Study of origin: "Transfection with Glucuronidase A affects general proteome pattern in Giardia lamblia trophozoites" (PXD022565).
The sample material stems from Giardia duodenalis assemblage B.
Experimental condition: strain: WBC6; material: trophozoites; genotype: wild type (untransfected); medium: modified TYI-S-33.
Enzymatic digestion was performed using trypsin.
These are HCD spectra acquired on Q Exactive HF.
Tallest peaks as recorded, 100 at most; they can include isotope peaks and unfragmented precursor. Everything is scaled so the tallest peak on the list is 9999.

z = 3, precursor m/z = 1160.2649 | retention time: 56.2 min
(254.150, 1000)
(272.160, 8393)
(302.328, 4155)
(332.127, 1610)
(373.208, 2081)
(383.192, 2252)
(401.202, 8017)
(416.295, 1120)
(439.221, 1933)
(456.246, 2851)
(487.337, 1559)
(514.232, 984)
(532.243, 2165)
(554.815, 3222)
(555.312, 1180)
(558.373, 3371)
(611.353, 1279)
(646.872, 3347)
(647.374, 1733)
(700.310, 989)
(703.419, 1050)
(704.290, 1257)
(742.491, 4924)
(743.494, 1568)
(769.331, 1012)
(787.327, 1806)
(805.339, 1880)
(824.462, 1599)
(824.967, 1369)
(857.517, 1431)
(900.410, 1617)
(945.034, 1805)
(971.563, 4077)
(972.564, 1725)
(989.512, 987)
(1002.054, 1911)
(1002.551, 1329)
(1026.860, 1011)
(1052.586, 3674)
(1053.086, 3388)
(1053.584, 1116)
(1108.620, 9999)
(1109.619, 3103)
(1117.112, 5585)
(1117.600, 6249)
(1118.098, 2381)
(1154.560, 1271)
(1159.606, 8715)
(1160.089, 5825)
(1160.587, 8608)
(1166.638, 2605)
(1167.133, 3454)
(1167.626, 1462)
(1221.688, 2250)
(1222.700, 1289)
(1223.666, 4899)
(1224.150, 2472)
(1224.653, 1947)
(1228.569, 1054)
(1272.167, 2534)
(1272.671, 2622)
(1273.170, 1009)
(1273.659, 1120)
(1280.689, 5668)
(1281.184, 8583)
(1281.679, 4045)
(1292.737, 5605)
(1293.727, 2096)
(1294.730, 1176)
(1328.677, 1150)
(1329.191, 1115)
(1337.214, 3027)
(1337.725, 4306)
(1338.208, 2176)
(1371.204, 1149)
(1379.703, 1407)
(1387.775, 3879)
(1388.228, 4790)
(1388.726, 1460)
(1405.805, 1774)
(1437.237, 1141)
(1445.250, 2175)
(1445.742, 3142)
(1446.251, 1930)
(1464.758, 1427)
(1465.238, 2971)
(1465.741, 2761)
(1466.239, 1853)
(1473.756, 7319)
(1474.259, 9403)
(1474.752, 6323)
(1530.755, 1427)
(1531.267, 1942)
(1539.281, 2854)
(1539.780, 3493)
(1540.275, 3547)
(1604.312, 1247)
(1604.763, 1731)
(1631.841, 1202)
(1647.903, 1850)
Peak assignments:
- 416.30: y3
- 487.34: y4
- 558.37: y5
- 742.49: y7
- 857.52: y8
- 971.56: y9
- 1108.62: y10
- 554.82: y10 2+
- 1221.69: y11
- 611.35: y11 2+
- 1292.74: y12
- 646.87: y12 2+
- 1405.81: y13
- 703.42: y13 2+
- 1647.90: y15
- 824.46: y15 2+
- 945.03: y17 2+
- 1002.05: y18 2+
- 1052.59: y19 2+
- 1117.11: y20 2+
- 1166.64: y21 2+
- 1223.67: y22 2+
- 1280.69: y23 2+
- 1337.21: y24 2+
- 1387.78: y25 2+
- 1445.25: y26 2+
- 1473.76: y27 2+
- 1539.28: y28 2+
- 272.16: b3
- 401.20: b4
- 532.24: b5
- 704.29: b7
- 805.34: b8
- 1272.17: y23-NH3 2+
- 1464.76: y27-H2O 2+
- 1465.24: y27-NH3 2+
- 1530.76: y28-NH3 2+
- 254.15: b3-H2O
- 383.19: b4-H2O
- 514.23: b5-H2O
- 787.33: b8-H2O
- 900.41: b9-H2O
- 1228.57: b12-NH3
- 373.21: a4
- 332.13: internal AEM
- 555.31: y10 2+ 13C
- 647.37: y12 2+ 13C
- 743.49: y7 13C
- 824.97: y15 2+ 13C
- 972.56: y9 13C
- 1002.55: y18 2+ 13C
- 1053.09: y19 2+ 13C
- 1053.58: y19 2+ 13C2
- 1109.62: y10 13C
- 1167.13: y21 2+ 13C
- 1167.63: y21 2+ 13C2
- 1222.70: y11 13C
- 1272.67: y23-NH3 2+ 13C
- 1273.17: y23-NH3 2+ 13C2
- 1281.18: y23 2+ 13C
- 1281.68: y23 2+ 13C2
- 1337.73: y24 2+ 13C
- 1445.74: y26 2+ 13C
- 1446.25: y26 2+ 13C2
- 1465.74: y27-NH3 2+ 13C
- 1466.24: y27-NH3 2+ 13C2
- 1474.26: y27 2+ 13C
- 1474.75: y27 2+ 13C2
- 1531.27: y28-NH3 2+ 13C
- 1539.78: y28 2+ 13C
- 1540.28: y28 2+ 13C2
Assignment: SLAEMGDTLNNVETNLQNQIAIHNDAIAALRK selected as M+1, 0.90
Modifications: none
Share of listed intensity explained: 74%
Order not shown by the fragments: S1-A3, L16-Q17, N18-Q19, A26-I27, L30-K32